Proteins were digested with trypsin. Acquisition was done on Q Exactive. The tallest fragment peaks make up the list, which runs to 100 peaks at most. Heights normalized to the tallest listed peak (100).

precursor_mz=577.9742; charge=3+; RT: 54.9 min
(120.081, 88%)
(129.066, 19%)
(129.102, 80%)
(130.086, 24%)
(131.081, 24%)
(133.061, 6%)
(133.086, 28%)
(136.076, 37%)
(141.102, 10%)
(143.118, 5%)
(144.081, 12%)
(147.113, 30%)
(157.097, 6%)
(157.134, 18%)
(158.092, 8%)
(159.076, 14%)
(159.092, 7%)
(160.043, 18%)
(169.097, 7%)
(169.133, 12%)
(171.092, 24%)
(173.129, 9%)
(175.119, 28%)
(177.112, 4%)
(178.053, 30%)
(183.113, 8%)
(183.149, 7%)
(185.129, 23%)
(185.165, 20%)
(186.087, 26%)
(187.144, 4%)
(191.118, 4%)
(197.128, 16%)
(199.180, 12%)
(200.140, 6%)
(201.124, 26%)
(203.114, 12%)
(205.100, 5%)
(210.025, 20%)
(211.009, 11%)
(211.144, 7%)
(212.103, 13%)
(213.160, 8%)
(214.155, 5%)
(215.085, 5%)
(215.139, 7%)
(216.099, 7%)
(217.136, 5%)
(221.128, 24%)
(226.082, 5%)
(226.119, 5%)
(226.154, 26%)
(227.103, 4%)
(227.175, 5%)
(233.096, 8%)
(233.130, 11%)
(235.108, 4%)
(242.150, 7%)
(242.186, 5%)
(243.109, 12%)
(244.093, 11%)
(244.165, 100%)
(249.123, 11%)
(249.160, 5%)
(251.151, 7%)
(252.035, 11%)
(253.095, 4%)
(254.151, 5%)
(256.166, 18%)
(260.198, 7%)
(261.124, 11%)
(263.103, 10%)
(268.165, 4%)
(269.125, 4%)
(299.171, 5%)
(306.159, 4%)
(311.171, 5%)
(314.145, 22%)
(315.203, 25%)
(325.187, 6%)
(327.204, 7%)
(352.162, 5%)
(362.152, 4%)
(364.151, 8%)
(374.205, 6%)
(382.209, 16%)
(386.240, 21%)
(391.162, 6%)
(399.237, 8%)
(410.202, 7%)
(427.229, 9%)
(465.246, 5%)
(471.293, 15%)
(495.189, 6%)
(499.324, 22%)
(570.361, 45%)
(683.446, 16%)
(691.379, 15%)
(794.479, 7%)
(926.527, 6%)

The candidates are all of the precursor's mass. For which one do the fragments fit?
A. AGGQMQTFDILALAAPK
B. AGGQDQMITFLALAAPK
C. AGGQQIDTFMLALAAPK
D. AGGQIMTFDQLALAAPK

Option D: AGGQIMTFDQLALAAPK.

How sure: almost certain, 99%
Fragment annotation: 147.113 = y1, 244.165 = y2, 315.203 = y3, 386.240 = y4, 499.324 = y5, 570.361 = y6, 683.446 = y7, 926.527 = y9, 129.066 = b2, 186.087 = b3, 314.145 = b4, 427.229 = b5, 129.102 = y1-H2O, 130.086 = y1-NH3, 226.154 = y2-H2O, 794.479 = y8-NH3, 410.202 = b5-NH3, 158.092 = a3, 399.237 = a5, 243.109 = internal-GGQ, 256.166 = internal-ALA, 299.171 = internal-GQI, 327.204 = internal-ALAA, 364.151 = internal-TFD, 391.162 = internal-FDQ, 495.189 = internal-MTFD, 120.081 = imm(F)